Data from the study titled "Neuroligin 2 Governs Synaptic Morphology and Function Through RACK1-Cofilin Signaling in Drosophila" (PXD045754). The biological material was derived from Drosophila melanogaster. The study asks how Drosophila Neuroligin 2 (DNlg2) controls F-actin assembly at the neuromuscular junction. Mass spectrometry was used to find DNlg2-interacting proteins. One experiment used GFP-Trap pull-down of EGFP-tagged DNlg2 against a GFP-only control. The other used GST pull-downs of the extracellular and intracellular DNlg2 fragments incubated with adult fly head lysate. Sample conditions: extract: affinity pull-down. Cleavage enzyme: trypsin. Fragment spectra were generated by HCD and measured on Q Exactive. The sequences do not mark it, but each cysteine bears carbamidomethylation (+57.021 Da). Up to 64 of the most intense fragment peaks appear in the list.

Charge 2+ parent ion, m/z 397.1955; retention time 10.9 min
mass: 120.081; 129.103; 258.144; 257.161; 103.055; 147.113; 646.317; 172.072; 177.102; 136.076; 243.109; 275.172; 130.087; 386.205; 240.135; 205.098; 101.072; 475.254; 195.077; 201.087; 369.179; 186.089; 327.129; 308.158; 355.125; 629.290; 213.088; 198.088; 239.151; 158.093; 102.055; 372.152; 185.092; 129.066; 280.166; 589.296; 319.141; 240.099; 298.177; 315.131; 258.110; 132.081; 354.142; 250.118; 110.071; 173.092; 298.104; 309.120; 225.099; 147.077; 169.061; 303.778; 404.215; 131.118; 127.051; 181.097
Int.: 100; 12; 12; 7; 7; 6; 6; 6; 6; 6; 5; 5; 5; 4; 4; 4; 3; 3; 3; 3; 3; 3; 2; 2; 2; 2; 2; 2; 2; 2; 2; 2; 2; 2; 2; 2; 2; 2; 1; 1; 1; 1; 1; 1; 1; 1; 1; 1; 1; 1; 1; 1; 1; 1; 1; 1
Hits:
1) FGNAEQK (prob. 99%)
Modifications: none
Monoisotopic mass: 792.3766 Da
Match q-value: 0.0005
Residues whose order the peaks leave open: none
Assignments:
- 101.072: imm(Q)
- 102.055: imm(E)
- 120.081: imm(F)
- 129.103: y(1)-H2O+
- 130.087: y(1)-NH3+
- 147.113: y(1)+
- 158.093: int NA-CO
- 172.072: int GN
- 173.092: int AE-CO
- 177.102: a(2)+
- 186.089: int NA
- 201.087: int AE
- 205.098: b(2)+
- 240.099: int EQ-H2O
- 243.109: int GNA
- 257.161: y(2)-H2O+
- 258.110: int EQ
- 258.144: y(2)-NH3+
- 275.172: y(2)+
- 315.131: int NAE
- 319.141: b(3)+
- 372.152: int GNAE
- 386.205: y(3)-H2O+
- 404.215: y(3)+
- 475.254: y(4)+
- 589.296: y(5)+
- 629.290: y(6)-NH3+
- 646.317: y(6)+